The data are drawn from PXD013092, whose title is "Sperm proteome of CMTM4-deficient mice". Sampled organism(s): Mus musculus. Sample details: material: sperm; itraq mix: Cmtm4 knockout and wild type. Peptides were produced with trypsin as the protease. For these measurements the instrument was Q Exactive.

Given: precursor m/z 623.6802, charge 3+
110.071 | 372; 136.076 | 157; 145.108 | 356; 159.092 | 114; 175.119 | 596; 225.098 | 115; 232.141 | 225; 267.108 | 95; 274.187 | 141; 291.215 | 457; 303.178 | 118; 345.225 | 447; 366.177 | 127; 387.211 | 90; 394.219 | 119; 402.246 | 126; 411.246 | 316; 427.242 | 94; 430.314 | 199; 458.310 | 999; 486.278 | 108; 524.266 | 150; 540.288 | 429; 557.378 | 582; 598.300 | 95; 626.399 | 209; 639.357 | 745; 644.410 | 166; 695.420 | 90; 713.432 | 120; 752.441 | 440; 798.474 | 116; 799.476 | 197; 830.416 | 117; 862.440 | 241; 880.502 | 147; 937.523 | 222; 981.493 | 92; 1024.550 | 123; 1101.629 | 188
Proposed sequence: (itraq4)-SILVSSNSGQIVEHVR 99%
Modified residues: an iTRAQ 4-plex tag on the N-terminus
Theoretical neutral mass: 1868.0238 Da
Mass error: -2.7 ppm
Share of listed intensity explained: 73%
Bonds covered: 14 of 15
Protein: Cation channel sperm-associated auxiliary subunit delta (Catsperd, E9Q9F6)
Neutral mass: 1868.019 Da
Residues whose order the peaks leave open: S6-N7
Identified fragments: 175.119 = y1 +R, 274.187 = y2 +V, 411.246 = y3 +H, 540.288 = y4 +E, 639.357 = y5 +V, 752.441 = y6 +I, 880.502 = y7 +Q, 937.523 = y8 +G, 1024.550 = y9 +S, 232.141 = b1 +(itraq4)-S, 345.225 = b2 +I, 458.310 = b3 +L, 557.378 = b4 +V, 644.410 = b5 +S, 394.219 = y3-NH3, 626.399 = b5-H2O, 713.432 = b6-H2O, 430.314 = a3, 267.108 = int EH, 366.177 = int VEH, 110.071 = imm(H), 145.108 = tag ion